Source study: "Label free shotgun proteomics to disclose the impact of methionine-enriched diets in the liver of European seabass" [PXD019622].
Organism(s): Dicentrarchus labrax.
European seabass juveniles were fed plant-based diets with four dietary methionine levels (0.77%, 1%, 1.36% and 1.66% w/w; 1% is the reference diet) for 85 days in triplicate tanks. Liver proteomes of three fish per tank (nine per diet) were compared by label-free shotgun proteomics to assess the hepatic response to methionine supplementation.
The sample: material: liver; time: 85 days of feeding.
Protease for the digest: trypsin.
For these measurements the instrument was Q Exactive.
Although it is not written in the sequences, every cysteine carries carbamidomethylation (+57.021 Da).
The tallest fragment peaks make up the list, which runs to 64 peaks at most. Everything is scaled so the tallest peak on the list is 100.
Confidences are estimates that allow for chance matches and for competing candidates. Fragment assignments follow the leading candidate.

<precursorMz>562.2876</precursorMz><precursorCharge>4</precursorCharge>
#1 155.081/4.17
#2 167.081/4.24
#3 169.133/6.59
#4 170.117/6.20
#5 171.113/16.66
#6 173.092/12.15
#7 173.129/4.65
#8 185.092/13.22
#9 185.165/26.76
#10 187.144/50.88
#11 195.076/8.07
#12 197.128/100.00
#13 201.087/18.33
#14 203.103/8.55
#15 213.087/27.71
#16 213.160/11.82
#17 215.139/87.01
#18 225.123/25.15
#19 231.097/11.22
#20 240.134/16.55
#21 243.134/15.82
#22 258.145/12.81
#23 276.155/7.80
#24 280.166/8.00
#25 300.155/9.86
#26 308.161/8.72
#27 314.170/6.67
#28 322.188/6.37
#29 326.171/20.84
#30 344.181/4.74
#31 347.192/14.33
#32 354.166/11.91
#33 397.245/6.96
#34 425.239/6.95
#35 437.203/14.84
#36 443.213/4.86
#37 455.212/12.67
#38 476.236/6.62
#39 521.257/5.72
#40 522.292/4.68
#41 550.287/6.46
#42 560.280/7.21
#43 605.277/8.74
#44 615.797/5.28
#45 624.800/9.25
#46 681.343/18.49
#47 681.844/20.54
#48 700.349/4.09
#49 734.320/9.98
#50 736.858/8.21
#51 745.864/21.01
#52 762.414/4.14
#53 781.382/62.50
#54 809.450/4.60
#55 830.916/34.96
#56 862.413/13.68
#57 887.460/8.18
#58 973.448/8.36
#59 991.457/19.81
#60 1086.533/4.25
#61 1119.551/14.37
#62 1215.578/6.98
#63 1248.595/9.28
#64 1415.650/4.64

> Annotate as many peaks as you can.
276.155 (y(2)), 347.192 (y(3)), 476.236 (y(4)), 605.277 (y(5)), 734.320 (y(6)), 862.413 (y(7)), 991.457 (y(8)), 1119.551 (y(9)), 560.280 (y(9)++), 1248.595 (y(10)), 624.800 (y(10)++), 681.343 (y(11)++), 745.864 (y(12)++), 781.382 (y(13)++), 521.257 (y(13)+++), 830.916 (y(14)++), 887.460 (y(15)++), 243.134 (b(2)), 258.145 (y(2)-H2O), 973.448 (y(8)-H2O), 615.797 (y(10)-H2O++), 736.858 (y(12)-H2O++), 225.123 (b(2)-H2O), 354.166 (b(3)-H2O), 455.212 (b(4)-H2O), 215.139 (a(2)), 344.181 (a(3)), 171.113 (internal VA), 173.092 (internal AE-CO), 185.165 (internal LV-CO), 201.087 (internal AE), 203.103 (internal ET-CO), 213.087 (internal ET-H2O), 213.160 (internal LV), 231.097 (internal ET), 300.155 (internal VAE), 314.170 (internal AEI), 443.213 (internal AEIE), 681.844 (y(11)++ M+1)

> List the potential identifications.
EIETLVAEIEKEKEEEAEK, high, 99%

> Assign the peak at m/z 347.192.
Peak m/z 347.192 -> y(3): the last 3 residues (AEK), charge 1+.

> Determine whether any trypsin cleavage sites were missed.
2 (after K11 and K13).